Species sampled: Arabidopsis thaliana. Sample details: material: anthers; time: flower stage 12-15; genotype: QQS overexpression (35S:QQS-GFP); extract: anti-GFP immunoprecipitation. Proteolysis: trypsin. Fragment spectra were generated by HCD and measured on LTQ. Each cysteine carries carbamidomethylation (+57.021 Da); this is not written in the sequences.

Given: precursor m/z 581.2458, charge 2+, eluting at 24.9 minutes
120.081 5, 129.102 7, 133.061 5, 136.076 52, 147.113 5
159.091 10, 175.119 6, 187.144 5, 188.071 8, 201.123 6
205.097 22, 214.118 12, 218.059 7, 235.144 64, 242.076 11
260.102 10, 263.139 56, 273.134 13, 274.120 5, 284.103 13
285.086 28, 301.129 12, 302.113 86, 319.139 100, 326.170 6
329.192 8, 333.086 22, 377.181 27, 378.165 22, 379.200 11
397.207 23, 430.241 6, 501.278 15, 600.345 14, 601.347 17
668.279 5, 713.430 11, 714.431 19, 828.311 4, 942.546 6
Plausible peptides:
1. IGYCFDCAR, 0.90
Formula: C49H72N14O15S2
Mass error: +2.4 ppm
Bond coverage: 3 of 8
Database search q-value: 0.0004
Annotation: 120.081 imm(F), 136.076 imm(Y), 175.119 y1, 668.279 y5, 828.311 y6